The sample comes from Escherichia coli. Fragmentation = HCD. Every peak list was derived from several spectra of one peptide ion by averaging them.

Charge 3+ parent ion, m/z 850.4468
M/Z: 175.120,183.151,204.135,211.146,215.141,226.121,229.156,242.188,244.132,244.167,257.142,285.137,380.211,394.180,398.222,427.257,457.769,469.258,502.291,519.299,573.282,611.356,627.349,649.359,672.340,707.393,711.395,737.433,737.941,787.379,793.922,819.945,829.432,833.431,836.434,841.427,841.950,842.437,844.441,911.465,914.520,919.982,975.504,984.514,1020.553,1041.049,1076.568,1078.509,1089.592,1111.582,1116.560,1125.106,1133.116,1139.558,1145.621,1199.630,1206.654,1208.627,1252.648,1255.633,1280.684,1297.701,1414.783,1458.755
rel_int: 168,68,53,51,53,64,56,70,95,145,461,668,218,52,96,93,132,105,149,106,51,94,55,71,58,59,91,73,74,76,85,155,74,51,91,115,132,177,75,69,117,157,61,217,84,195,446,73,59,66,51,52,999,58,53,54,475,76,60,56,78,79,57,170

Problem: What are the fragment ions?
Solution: 175.120 y1+, 519.299 y9++, 1297.701 y11+, 649.359 y11++, 819.945 y14++, 919.982 y16++, 984.514 y17++, 1041.049 y18++, 1076.568 y19++, 1133.116 y20++, 1206.654 y21++, 285.137 b2+, 398.222 b3+, 469.258 b4+, 711.395 b6+, 911.465 b8+, 1139.558 b10+, 1252.648 b11+, 1020.553 y9-NH3+, 1280.684 y11-NH3+, 975.504 y17-H2O++, 380.211 b3-H2O+, 257.142 a2+, 844.441 parent-H2O+++, 183.151 int(LP-CO), 211.146 int(LP), 226.121 int(PQ), 427.257 int(LALE)

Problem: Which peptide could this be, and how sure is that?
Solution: HFLALEAENNLPYPQLPAEARR - 0.99